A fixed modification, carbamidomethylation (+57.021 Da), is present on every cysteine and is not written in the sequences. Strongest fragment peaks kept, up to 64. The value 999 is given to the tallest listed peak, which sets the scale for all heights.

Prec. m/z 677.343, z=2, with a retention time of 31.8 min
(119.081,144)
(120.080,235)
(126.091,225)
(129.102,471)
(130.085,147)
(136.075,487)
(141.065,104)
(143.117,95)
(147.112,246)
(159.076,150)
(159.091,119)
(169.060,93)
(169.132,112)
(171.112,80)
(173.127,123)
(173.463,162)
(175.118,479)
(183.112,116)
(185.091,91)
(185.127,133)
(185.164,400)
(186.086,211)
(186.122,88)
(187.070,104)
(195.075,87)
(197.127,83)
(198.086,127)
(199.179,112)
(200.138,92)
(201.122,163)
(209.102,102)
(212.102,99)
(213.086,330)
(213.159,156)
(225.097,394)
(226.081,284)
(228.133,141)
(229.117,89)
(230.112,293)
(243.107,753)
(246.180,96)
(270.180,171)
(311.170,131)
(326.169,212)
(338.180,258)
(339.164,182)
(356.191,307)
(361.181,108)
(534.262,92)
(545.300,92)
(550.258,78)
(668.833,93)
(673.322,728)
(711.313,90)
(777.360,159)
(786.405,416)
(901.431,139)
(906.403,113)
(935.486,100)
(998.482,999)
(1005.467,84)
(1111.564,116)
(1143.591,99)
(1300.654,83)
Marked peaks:
mz,ion
175.118,y1 +R
673.322,y7
786.405,y8 +L
901.431,y9 +D
998.482,y10 +P
1111.564,y11 +I
243.107,b2 +QN
356.191,b3 +I
225.097,b2-H2O
226.081,b2-NH3
338.180,b3-H2O
339.164,b3-NH3
550.258,b5-H2O
141.065,int AS-H2O
159.076,int AS
185.091,int PD-CO
200.138,int NI-CO
201.122,int DL-CO
212.102,int AAS-H2O
213.086,int PD
228.133,int NI
229.117,int DL
230.112,int AAS
326.169,int IPD
Rank 1: QNIPDLPAASGDR
Match confidence: very high, 99%
Modifications: none | Share of listed intensity explained: 54% | Backbone bonds with an ion: 6 of 12 | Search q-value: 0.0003 | Neutral mass: 1352.671 Da

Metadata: Recorded for this sample: organism: mouse gut microbiome with Escherichia coli spike-in; material: feces peptides spiked with E. coli peptides; treatment: 13C-labeled E. coli peptide spike-in; dose: 50 atom% 13C. The peptides come from proteins digested with trypsin. The spectra come from Orbitrap Fusion, and fragmentation was by HCD.